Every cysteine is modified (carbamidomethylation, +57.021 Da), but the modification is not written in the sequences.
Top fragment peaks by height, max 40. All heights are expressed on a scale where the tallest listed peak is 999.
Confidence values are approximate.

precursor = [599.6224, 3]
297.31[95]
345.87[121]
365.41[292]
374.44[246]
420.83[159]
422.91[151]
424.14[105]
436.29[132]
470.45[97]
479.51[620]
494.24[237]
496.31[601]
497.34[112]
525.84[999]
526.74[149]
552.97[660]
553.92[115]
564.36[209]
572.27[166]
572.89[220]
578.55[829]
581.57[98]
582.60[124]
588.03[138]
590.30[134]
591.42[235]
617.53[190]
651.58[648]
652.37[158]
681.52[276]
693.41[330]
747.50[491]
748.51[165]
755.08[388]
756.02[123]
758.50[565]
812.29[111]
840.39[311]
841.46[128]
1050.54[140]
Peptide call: R[Methyl]GGPGGPPGPLM[Oxidation]EQM[Oxidation]GGR (confidence 99%)
PTMs: methylation on R1, oxidation on M12 and oxidation on M15
Molecular formula: C73H121N25O24S2
Matched intensity: 67%
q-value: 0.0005
Source protein: RNA-binding protein EWS (EWSR1, Q01844)
Organism: Homo sapiens
Neutral mass: 1795.845 Da
Order taken from the database: R1-G6
Peak assignments:
y4: 436.29
y5 +Q: 564.36
y6 +E: 693.41
y7 +M[Oxidation]: 840.39
y7++: 420.83
y9 +PL: 1050.54
y9++: 525.84
y12++ +PPG: 651.58
b6: 496.31
b7++ +P: 297.31
b8++ +P: 345.87
b9 +G: 747.50
b9++: 374.44
b10++ +P: 422.91
b11++ +L: 479.51
b12++ +M[Oxidation]: 552.97
b13++ +E: 617.53
b14++ +Q: 681.52
b15++ +M[Oxidation]: 755.08
b17++ +GG: 812.29
b11-H2O++: 470.45
b6 isotope: 497.34
b9 isotope: 748.51
y7 isotope: 841.46

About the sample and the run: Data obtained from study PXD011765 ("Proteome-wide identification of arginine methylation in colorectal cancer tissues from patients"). The sample under study is from Homo sapiens. Cleavage enzyme: trypsin. Acquisition details: instrument LTQ Orbitrap Velos, fragmentation CID. MS2 resolution: low (0.5 m/z tolerance).